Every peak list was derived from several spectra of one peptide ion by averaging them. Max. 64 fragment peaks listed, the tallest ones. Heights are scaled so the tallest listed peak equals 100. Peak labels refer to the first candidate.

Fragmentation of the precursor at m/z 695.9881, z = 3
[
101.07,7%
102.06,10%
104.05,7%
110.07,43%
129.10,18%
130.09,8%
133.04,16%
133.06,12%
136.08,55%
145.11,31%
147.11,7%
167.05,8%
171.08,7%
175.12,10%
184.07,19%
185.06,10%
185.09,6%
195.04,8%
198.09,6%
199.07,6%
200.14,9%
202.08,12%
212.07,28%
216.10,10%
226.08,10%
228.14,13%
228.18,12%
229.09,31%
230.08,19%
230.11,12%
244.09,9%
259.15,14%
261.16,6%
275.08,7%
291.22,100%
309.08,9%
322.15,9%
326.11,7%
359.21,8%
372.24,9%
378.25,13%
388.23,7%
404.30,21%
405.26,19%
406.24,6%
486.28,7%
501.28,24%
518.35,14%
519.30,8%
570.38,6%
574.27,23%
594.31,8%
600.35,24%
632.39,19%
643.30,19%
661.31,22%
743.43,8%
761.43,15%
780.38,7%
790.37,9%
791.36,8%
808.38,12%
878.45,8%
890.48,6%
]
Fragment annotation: y1 = 291.22, y2 = 404.30, y3 = 518.35, y4 = 632.39, y5 = 761.43, y6 = 890.48, b1 = 259.15, b4 = 574.27, b5 = 661.31, b6 = 808.38, y5-H2O = 743.43, b5-H2O = 643.30, b6-H2O = 790.37, a6 = 780.38, imm E = 102.06, imm C(cam) = 133.04, intact tag = 145.11, b6-H2O 13C = 791.36
Peptide call: (+144.10)-NSNNSFC(+57.02)NNEENNLK(+144.10) (confidence 99%)
Modified residues: an iTRAQ 4-plex tag on the N-terminus, carbamidomethylation on C7 and an iTRAQ 4-plex tag on K15 | Formula: C78[13C]6H132N26[15N]2O32S | Explained intensity: 38% | Backbone bonds with an ion: 10 of 14 | Residues the ladder does not order: S2-N4, C7-N9

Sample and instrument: Origin (species): Plasmodium falciparum. Fragmentation | HCD.